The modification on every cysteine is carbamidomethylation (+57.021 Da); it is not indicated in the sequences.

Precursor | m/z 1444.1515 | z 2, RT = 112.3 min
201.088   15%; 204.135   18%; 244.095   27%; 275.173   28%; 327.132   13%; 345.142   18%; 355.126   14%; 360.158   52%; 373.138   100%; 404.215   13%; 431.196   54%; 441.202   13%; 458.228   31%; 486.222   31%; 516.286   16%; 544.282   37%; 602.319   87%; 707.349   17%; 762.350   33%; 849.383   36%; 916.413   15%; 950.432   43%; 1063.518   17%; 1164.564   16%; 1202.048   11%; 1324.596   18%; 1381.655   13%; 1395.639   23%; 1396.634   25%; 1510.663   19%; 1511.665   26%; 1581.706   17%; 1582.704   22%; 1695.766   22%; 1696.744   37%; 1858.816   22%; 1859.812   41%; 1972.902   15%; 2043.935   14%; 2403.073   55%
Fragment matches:
  201.088 int. AE
  204.135 y2
  244.095 b3
  275.173 y3
  345.142 a4
  355.126 b4-H2O
  360.158 int. PFD
  373.138 b4
  404.215 y4
  431.196 int. PFDA
  458.228 a5
  486.222 b5
  544.282 int. PFDAL
  602.319 y6
  707.349 int. PFDALY
  762.350 y7
  849.383 y8
  916.413 b9
  950.432 y9
  1063.518 y10
  1164.564 y11
  1324.596 y12
  1395.639 y13
  1396.634 y13 isotope
  1510.663 y14
  1511.665 y14 isotope
  1581.706 y15
  1582.704 y15 isotope
  1858.816 y17
  1859.812 y17 isotope
Likeliest peptide: N[Deamidated]GAEIPFDALYNADACTLTSCPTEAGK, probability 0.95
Modified residues: deamidation on N1
Elemental formula: C122H187N31O46S2
Calculated mass: 2886.2688 Da
Precursor mass error: +6.8 ppm
Backbone bonds with an ion: 18 of 26
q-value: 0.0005
Stretches of unproven order: N1-A3, P6-A9, Y11-N12, P22-T23, G26-K27

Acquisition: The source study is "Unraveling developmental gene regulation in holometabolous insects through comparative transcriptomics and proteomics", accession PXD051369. Species sampled: Bombyx mori. Recorded for this sample: material: whole animal; time: egg, freshly laid (white); stage: egg. The proteins had been digested by trypsin. Tandem mass spectra were obtained on Orbitrap Exploris 480 by means of HCD fragmentation.